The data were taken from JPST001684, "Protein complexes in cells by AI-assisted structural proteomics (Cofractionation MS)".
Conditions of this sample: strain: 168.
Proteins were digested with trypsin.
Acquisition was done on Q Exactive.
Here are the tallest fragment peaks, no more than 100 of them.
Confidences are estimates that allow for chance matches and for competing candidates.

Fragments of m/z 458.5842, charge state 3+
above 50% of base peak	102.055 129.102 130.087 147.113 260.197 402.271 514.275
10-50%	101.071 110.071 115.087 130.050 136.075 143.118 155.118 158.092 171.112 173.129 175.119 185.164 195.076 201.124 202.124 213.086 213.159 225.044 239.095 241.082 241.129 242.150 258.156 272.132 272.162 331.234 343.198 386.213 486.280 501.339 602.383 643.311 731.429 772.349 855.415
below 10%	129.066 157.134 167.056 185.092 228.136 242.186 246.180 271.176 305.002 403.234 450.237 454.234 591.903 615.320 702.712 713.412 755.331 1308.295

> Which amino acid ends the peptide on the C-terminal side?
K (lysine).

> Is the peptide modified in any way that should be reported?
No reportable modification.

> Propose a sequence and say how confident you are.
TRQQEETVAALK - 99%

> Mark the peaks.
147.11 is y1+, 129.10 is y1-H2O+, 402.27 is y4+, 102.06 is imm E, 130.09 is y1-NH3+, 260.20 is y2+, 514.28 is b4+, 173.13 is TV-CO internal, 241.13 is b2-NH3+, 258.16 is b2+, 331.23 is y3+, 386.21 is b3+, 602.38 is y6+, 643.31 is b5+, 101.07 is imm Q, 171.11 is VA internal, 501.34 is y5+, 272.16 is TVA internal, 731.43 is y7+, 201.12 is TV internal, 343.20 is TVAA internal, 242.15 is VAA internal, 486.28 is a4+, 143.12 is VA-CO internal, 615.32 is a5+, 755.33 is b6-NH3+, 242.19 is y2-H2O+, 713.41 is y7-H2O+